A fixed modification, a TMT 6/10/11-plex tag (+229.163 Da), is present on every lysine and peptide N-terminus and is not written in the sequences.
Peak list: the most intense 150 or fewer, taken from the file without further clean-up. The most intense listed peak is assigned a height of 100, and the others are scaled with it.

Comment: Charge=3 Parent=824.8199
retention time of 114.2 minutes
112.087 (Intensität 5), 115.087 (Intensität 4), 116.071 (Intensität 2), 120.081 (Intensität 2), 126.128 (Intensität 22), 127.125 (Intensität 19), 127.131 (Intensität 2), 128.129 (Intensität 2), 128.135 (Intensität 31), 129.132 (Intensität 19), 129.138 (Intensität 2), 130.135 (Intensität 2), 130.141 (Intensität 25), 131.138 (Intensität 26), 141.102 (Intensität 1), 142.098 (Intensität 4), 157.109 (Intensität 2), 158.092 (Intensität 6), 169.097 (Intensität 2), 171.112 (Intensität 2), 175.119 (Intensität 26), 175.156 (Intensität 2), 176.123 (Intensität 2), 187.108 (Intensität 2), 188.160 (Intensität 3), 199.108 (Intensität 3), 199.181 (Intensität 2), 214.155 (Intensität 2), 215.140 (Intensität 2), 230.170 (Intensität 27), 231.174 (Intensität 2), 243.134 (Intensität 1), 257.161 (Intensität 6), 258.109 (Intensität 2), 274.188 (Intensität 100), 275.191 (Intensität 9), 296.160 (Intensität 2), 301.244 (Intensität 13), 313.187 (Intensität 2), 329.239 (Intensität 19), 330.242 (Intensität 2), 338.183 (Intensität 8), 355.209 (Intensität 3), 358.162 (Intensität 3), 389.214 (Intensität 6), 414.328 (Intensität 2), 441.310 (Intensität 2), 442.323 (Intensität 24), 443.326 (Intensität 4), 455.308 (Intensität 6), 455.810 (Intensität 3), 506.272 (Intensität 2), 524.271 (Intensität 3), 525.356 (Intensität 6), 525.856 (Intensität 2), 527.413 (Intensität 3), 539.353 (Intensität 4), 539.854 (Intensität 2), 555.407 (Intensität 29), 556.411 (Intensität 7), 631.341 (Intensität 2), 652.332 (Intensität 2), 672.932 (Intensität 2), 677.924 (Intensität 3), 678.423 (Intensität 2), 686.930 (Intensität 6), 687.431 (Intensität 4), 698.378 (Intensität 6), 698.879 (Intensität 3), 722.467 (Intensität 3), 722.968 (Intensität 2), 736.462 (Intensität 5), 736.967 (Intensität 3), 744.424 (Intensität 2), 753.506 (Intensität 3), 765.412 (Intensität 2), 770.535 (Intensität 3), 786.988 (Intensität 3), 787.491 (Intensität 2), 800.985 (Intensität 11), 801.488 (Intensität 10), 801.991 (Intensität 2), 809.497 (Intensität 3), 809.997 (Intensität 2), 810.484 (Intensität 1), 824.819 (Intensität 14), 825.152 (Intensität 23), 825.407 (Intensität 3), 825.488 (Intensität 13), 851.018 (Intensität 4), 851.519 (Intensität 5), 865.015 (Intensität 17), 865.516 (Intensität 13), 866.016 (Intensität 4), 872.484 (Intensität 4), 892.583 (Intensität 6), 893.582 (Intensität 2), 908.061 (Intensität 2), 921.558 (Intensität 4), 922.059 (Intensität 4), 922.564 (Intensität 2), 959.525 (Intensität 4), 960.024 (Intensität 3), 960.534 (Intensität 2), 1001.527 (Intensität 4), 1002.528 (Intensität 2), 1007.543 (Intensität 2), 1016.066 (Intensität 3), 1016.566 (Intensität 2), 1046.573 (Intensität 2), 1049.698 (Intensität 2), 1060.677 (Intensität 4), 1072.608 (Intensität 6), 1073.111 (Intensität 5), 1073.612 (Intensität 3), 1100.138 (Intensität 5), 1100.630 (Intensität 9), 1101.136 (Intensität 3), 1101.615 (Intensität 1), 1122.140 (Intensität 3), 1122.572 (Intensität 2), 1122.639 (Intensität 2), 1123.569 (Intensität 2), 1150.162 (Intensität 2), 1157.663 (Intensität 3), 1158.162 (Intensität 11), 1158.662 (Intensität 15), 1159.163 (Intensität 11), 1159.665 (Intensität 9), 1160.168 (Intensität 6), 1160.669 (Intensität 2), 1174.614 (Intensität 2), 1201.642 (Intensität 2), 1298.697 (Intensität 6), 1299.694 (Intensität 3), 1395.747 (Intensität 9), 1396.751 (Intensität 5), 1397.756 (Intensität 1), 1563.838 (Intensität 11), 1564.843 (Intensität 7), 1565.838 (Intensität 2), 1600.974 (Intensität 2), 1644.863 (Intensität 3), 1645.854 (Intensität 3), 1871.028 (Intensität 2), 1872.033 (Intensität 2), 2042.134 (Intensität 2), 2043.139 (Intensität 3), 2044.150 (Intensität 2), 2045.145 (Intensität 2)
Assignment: VLLPTRPAPPTVEQILEDVR
P(correct): 0.99
Other contenders: none close
Modifications: only the fixed ones | Monoisotopic mass: 2471.4314 Da | Precursor error: +2.6 ppm | Intensity explained: 81% | Bond coverage: 16 of 19 | Species: Homo sapiens | Precursor neutral mass: 2471.438 Da | Residues whose order the peaks leave open: P4-T5, P7-A8, L16-E17
Ions assigned: {"175.119": "y1+", "274.188": "y2+", "389.214": "y3+", "631.341": "y5+", "744.424": "y6+", "872.484": "y7+", "1001.527": "y8+", "1201.642": "y10+", "1298.697": "y11+", "1395.747": "y12+", "698.378": "y12++", "1563.838": "y14+", "959.525": "y17++", "1016.066": "y18++", "1072.608": "y19++", "329.239": "b1+", "442.323": "b2+", "555.407": "b3+", "753.506": "b5+", "455.308": "b6++", "539.353": "b8++", "686.930": "b11++", "736.462": "b12++", "1600.974": "b13+", "800.985": "b13++", "865.015": "b14++", "921.558": "b15++", "1100.138": "b18++", "157.109": "y1-H2O+", "158.092": "y1-NH3+", "257.161": "y2-NH3+", "892.583": "b6-NH3+", "1060.677": "b8-NH3+", "677.924": "b11-H2O++", "301.244": "a1+", "414.328": "a2+", "527.413": "a3+", "824.819": "parent+++", "141.102": "int PA-CO", "169.097": "int PA", "171.112": "int PT-CO", "199.108": "int PT", "215.140": "int LE-CO", "243.134": "int LE", "258.109": "int EQ", "296.160": "int PPT", "355.209": "int PTR", "358.162": "int LED", "524.271": "int PPTVE", "652.332": "int PPTVEQ", "112.087": "imm R-NH3", "230.170": "tag ion", "126.128": "reporter", "127.125": "reporter", "127.131": "reporter", "128.129": "reporter", "128.135": "reporter", "129.132": "reporter", "129.138": "reporter", "130.135": "reporter", "130.141": "reporter", "131.138": "reporter", "176.123": "y1+ isotope", "231.174": "tag ion isotope", "275.191": "y2+ isotope", "330.242": "b1+ isotope", "443.326": "b2+ isotope", "455.810": "b6++ isotope", "539.854": "b8++ isotope", "556.411": "b3+ isotope", "678.423": "b11-H2O++ isotope", "687.431": "b11++ isotope", "698.879": "y12++ isotope", "736.967": "b12++ isotope", "801.488": "b13++ isotope", "801.991": "b13++ 2nd isotope", "825.152": "parent+++ isotope", "825.488": "parent+++ 2nd isotope", "865.516": "b14++ isotope", "866.016": "b14++ 2nd isotope", "893.582": "b6-NH3+ isotope", "922.059": "b15++ isotope", "922.564": "b15++ 2nd isotope", "960.024": "y17++ isotope", "960.534": "y17++ 2nd isotope", "1002.528": "y8+ isotope", "1016.566": "y18++ isotope", "1073.111": "y19++ isotope", "1073.612": "y19++ 2nd isotope", "1100.630": "b18++ isotope", "1101.136": "b18++ 2nd isotope", "1299.694": "y11+ isotope", "1396.751": "y12+ isotope", "1397.756": "y12+ 2nd isotope", "1564.843": "y14+ isotope", "1565.838": "y14+ 2nd isotope"}

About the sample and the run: The sample was obtained from Homo sapiens. The sample: strain: HUDEP2; material: cells; mixed conditions: wild type and HBB knockout. Protein digestion was performed with trypsin. Fragment spectra were generated by HCD and measured on LTQ Orbitrap.